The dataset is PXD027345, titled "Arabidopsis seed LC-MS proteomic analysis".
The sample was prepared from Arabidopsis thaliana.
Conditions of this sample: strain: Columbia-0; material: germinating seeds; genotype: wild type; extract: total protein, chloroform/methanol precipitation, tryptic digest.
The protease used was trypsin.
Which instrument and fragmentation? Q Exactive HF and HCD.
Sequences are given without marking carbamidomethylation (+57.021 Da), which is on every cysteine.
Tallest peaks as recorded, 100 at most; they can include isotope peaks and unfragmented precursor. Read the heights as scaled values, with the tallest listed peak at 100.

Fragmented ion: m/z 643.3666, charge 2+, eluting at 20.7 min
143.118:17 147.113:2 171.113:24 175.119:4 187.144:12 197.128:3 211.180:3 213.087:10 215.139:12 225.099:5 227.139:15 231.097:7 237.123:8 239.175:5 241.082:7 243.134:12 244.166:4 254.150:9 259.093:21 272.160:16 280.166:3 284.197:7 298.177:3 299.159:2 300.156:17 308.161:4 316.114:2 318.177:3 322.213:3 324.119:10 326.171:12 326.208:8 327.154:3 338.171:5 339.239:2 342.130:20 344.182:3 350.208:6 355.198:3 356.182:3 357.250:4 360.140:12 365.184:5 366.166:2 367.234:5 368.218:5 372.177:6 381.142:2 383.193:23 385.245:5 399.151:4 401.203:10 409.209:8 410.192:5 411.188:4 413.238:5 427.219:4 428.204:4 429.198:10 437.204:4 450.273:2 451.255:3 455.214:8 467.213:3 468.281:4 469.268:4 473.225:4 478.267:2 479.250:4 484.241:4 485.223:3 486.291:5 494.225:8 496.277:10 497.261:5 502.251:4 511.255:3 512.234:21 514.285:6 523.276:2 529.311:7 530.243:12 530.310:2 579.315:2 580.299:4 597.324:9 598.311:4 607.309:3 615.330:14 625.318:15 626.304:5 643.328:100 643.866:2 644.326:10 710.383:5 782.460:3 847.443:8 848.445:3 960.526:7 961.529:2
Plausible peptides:
#1 (+42.01)-ALVIHTYKGNK | more likely than not, 65%
#2 (+42.01)-ALVLHTYKGNK | less likely, 25%
Leucine and isoleucine cannot be told apart here.
Precursor neutral mass: 1284.719 Da
Fragment matches (first sequence): 147.113 is y1 | 318.177 is y3 | 710.383 is y6 | 847.443 is y7 | 960.526 is y8 | 227.139 is b2 | 326.208 is b3 | 848.445 is y7 13C | 961.529 is y8 13C